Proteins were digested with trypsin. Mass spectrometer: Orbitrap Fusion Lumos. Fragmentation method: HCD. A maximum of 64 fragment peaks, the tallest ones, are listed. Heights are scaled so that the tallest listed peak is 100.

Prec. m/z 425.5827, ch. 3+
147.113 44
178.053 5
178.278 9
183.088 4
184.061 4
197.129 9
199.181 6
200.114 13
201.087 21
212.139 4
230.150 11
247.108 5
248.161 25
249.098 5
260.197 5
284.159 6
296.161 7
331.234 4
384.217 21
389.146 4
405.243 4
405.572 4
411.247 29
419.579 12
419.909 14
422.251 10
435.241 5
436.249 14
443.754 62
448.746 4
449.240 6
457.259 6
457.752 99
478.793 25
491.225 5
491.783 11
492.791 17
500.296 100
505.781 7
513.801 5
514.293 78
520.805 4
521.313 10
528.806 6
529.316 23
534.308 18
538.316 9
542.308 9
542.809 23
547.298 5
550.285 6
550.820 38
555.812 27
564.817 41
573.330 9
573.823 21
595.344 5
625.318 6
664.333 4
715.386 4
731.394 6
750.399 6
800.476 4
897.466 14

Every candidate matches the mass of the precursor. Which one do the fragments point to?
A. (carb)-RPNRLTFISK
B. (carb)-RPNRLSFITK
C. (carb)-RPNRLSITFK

B, namely (carb)-RPNRLSFITK. b and y ions with a match: 6 for A, 10 for B and 7 for C.

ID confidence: 0.85
What each peak is: y_1 at 147.113, y_2 at 248.161, y_5 at 595.344, y_9++ at 538.316, b_1 at 200.114, b_4++ at 284.159, b_6++ at 384.217, b_7++ at 457.752, b_8++ at 514.293, b_9++ at 564.817, y_2-H2O at 230.150, y_9-H2O++ at 529.316, b_4-NH3 at 550.285, b_6-NH3 at 750.399, b_7-NH3 at 897.466, b_7-H2O++ at 448.746, b_7-NH3++ at 449.240, b_8-NH3++ at 505.781, b_9-H2O++ at 555.812, precursor-H2O+++ at 419.579, precursor-NH3+++ at 419.909, PNRLSF internal at 715.386